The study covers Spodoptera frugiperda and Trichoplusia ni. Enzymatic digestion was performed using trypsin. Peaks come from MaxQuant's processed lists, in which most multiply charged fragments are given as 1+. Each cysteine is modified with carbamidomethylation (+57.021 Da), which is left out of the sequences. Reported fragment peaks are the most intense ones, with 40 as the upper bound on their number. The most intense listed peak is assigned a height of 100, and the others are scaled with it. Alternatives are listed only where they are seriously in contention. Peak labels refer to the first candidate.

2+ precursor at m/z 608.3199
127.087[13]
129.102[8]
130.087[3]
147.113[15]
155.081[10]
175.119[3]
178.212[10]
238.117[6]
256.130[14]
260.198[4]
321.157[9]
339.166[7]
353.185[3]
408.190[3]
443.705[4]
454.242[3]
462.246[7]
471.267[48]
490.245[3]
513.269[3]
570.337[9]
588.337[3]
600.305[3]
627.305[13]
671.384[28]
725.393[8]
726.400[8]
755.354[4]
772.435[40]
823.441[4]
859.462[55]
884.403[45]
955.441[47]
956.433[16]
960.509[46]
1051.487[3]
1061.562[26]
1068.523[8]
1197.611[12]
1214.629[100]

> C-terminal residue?
R, that is, arginine.

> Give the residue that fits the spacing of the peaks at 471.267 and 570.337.
A difference of 99.070 is observed; it matches valine (V), residue mass 99.068.

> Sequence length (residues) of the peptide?
It contains 12 residues.

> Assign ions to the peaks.
127.087 = a2 | 155.081 = b2 | 175.119 = y1 | 238.117 = b3-18 | 256.130 = b3 | 339.166 = b4-18 | 454.242 = y4-17 | 471.267 = y4 | 570.337 = y5 | 671.384 = y6 | 772.435 = y7 | 859.462 = y8 | 960.509 = y9 | 1061.562 = y10

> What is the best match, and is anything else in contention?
{"GPTTSTTVPAQR": "very strong"}

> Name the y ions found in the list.
y1, y4, y5, y6, y7, y8, y9 and y10.

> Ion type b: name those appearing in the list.
b2 and b3.

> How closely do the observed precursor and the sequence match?
Calculation gives m/z 608.3200, hence an error of -0.2 ppm.

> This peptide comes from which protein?
Protein claret segregational-like (LOC113506225, A0A7E5WVL1, Trichoplusia ni), residues 56 to 67.